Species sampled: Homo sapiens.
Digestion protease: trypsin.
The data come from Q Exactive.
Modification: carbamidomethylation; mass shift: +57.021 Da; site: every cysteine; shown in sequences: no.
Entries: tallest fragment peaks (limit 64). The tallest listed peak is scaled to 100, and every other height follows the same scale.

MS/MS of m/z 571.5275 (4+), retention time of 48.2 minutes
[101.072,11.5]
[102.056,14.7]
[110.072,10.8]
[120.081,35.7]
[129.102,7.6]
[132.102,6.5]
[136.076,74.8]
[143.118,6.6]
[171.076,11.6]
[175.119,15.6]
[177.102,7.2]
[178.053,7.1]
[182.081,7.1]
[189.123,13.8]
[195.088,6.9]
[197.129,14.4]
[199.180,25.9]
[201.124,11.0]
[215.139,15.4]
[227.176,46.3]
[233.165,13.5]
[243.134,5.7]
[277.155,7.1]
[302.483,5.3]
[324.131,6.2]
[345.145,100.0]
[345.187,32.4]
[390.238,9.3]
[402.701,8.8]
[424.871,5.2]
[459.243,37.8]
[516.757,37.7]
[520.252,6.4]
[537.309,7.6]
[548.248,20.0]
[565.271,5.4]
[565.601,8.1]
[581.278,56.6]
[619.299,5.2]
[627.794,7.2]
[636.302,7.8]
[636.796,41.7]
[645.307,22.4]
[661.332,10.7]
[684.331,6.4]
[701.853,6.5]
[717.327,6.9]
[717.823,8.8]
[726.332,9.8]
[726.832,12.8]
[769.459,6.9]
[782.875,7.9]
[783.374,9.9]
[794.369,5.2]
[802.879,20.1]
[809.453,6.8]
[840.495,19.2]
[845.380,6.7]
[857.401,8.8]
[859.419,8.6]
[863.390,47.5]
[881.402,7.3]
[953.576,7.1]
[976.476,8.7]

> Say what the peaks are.
175.119 y(1), 345.187 y(6)++, 402.701 y(7)++, 459.243 y(8)++, 516.757 y(9)++, 581.278 y(10)++, 645.307 y(11)++, 701.853 y(12)++, 802.879 y(14)++, 859.419 y(15)++, 243.134 b(2), 881.402 b(8), 636.302 y(11)-H2O++, 636.796 y(11)-NH3++, 794.369 y(14)-NH3++, 548.248 b(5)-H2O, 661.332 b(6)-H2O, 863.390 b(8)-H2O, 976.476 b(9)-H2O, 102.056 a(1), 215.139 a(2), 195.088 internal-GH, 201.124 internal-IS, 324.131 internal-EGH, 101.072 imm(Q), 110.072 imm(H)

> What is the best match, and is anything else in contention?
ELEGHISDLQEDLDSERAAR, firm, 99%

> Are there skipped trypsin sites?
1 skipped, after R17.